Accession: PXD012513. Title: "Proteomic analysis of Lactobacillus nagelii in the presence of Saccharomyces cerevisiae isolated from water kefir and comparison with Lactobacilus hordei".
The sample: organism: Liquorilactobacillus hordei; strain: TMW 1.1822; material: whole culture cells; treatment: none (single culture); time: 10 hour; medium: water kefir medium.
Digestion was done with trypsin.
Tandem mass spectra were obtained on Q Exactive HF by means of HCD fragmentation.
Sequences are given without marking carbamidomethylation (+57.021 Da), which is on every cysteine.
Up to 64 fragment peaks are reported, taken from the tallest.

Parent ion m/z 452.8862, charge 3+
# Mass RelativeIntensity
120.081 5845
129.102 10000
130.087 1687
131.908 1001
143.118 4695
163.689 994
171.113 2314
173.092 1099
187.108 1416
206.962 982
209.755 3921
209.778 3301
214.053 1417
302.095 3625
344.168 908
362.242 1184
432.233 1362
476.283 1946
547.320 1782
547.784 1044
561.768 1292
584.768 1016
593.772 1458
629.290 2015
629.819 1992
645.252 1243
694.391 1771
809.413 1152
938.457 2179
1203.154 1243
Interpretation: VATM[Oxidation]EDFANSKK
Certainty: almost certain
Modifications: oxidation on M4
Elemental formula: C57H93N15O21S
Calculated mass: 1355.6391 Da
Protein match: Phosphoglucomutase (BSQ49_03095, A0A3Q8C8Z5)
Position in protein: 494-505
Measured neutral mass: 1355.637 Da
Explained peaks:
immonium F: 120.081
y1-H2O: 129.102
y1-NH3: 130.087
a2: 143.118
b2: 171.113
int AT: 173.092
y3: 362.242
y4: 476.283
y5: 547.320
y10-H2O++: 584.768
y10++: 593.772
y11++: 629.290
b6-H2O: 645.252
y6: 694.391
y7: 809.413
y8: 938.457